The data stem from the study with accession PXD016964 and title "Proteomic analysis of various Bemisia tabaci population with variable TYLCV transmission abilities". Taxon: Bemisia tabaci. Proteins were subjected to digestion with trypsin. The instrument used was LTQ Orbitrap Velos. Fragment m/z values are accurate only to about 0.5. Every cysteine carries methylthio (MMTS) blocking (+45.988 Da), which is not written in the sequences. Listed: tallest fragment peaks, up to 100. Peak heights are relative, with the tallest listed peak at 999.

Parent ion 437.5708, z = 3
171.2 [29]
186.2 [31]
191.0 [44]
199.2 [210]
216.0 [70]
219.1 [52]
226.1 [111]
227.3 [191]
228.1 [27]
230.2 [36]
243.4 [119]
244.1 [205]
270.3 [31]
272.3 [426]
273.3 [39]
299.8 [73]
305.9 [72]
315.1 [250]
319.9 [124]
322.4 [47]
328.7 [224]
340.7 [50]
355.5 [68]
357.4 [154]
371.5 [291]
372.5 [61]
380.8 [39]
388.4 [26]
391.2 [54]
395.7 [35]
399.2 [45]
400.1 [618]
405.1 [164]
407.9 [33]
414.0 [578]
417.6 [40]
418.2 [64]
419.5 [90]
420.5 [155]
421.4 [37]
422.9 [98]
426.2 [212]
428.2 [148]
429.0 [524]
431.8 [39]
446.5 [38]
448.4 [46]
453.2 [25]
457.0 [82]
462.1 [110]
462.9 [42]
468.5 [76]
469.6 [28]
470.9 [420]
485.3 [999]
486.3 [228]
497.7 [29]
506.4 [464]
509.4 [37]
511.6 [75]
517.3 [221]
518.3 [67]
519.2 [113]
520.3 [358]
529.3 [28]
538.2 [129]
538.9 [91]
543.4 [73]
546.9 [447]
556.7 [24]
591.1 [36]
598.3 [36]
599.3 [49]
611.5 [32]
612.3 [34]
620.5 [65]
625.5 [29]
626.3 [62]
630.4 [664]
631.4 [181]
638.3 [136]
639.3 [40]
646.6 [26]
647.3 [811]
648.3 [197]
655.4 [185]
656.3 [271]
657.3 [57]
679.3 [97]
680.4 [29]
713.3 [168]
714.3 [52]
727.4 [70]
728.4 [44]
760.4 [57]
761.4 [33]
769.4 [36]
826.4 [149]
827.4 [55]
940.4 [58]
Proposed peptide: AFNHSVGLNVPR
Match confidence: secure
Could also be: n/a
Mods: none; Elemental formula: C58H91N19O16; Mass error: +1.1 ppm; Backbone bonds with an ion: 7 of 11; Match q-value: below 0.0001
Marked peaks:
- 219.1: b2
- 243.4: y4²⁺
- 272.3: y2
- 328.7: b6²⁺ or y6²⁺
- 357.4: b7²⁺
- 414.0: b8²⁺ or y11³⁺
- 470.9: b9²⁺
- 485.3: y4
- 486.3: y4 13C
- 520.3: b10²⁺
- 546.9: y10²⁺
- 598.3: y5
- 620.5: y11²⁺
- 638.3: b6-H2O or y6-NH3
- 655.4: y6
- 656.3: b6
- 657.3: b6 13C
- 713.3: b7
- 714.3: b7 13C
- 826.4: b8
- 827.4: b8 13C